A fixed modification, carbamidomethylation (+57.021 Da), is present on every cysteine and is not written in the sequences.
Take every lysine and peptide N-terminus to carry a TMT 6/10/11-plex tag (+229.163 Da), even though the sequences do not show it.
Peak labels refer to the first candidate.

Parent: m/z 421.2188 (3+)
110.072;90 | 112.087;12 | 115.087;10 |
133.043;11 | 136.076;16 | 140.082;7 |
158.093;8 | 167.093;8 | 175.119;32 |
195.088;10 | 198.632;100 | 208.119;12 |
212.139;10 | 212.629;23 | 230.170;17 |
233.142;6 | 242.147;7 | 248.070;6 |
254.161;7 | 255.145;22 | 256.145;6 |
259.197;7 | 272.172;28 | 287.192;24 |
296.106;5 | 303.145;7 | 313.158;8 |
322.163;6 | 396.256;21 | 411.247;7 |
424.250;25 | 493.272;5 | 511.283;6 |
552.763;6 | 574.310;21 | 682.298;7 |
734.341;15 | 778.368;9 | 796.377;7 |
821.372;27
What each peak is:
H immonium 110.072
R-NH3 immonium 112.087
C(cam) immonium 133.043
Y immonium 136.076
y1-NH3 158.093
y1 175.119
b2++ 212.629
tag ion 230.170
SC internal 248.070
y2-H2O 254.161
y2-NH3 255.145
b3++ 256.145
a1 259.197
y2 272.172
b1 287.192
a2 396.256
y3-NH3 411.247
b2 424.250
b3-H2O 493.272
b3 511.283
y4-NH3 574.310
y5-NH3 734.341
y6-NH3 821.372
Rank 1: GHSCYRPR
Confidence in the match: 0.99
Modified residues: only the fixed ones | Elemental formula: C50[13C]4H85N18[15N]O14S | Theoretical neutral mass: 1260.6349 Da | Precursor mass error: -0.2 ppm | Intensity explained: 66% | Bond coverage: 5 of 7 | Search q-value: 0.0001 | Organism: Homo sapiens | Observed mass: 1260.635 Da | Order not fixed by the main ion series: C4-R6

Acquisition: Sample species: Homo sapiens. Proteolysis was carried out with trypsin. Run on Q Exactive HF, fragmented with HCD.